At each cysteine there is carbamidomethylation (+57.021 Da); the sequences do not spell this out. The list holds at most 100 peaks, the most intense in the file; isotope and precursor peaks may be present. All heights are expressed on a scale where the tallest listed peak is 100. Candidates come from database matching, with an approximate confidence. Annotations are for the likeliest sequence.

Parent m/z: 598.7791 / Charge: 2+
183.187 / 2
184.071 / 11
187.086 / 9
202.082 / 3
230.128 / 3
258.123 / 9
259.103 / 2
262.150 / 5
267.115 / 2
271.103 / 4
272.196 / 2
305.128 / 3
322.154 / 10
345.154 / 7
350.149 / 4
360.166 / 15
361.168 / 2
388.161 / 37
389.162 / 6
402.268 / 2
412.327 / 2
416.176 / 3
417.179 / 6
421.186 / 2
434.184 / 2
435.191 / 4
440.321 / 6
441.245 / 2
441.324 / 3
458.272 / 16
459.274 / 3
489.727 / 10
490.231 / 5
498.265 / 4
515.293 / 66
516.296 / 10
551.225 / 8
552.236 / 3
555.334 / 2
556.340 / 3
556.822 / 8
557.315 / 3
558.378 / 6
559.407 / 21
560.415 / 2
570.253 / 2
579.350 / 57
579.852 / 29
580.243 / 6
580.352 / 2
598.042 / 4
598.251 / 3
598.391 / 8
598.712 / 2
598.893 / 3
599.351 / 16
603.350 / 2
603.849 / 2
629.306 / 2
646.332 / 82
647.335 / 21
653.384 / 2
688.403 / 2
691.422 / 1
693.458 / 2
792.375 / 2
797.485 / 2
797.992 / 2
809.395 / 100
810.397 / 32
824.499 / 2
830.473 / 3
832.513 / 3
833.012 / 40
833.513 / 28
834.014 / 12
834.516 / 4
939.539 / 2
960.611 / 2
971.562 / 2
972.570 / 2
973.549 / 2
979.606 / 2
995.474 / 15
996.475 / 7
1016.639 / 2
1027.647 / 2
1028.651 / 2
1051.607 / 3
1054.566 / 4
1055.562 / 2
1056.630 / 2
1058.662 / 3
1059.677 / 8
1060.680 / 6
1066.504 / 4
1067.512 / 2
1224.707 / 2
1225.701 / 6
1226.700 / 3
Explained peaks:
- y7, 809.395
- y6, 646.332
- y5, 515.293
- b3, 388.161
- y7 iso1, 810.397
- y6 iso1, 647.335
- y4, 458.272
- y8, 995.474
- a3, 360.166
- b2-H2O, 184.071
- y5 iso1, 516.296
- y8-NH3++, 489.727
- internal-WY-CO, 322.154
- internal-AW, 258.123
- b4, 551.225
- y8 iso1, 996.475
- b3 iso1, 389.162
- y2, 262.150
- y8-NH3++ iso1, 490.231
- y5-NH3, 498.265
- internal-WY, 350.149
- y9, 1066.504
- internal-AW-CO, 230.128
- y4 iso1, 459.274
- b2, 202.082
- y6-NH3, 629.306
- a3 iso1, 361.168
- y4-NH3, 441.245
- y7-NH3, 792.375
- y9 iso1, 1067.512
- internal-AWY, 421.186
Best candidate: [+43.0058]-SAWYMGPVSR
How sure: confident
Mods: carbamylation on the N-terminus
Molecular formula: C53H77N15O15S
Monoisotopic mass: 1195.5444 Da
Error: -0.7 ppm
Matched intensity: 56%
Bonds covered: 7 of 9
Source protein: Crk-like protein (CRKL, P46109)
Location: 12-21
Precursor neutral mass: 1195.544 Da
Order not shown by the fragments: P7-V8, S9-R10

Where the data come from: Sampled organism(s): Homo sapiens. Sample details: strain: BT-474; material: cultured breast cancer cells; extract: full proteome, hydrophilic strong anion exchange fractionation; fraction: 3. Peptides were produced with trypsin as the protease. These are HCD spectra.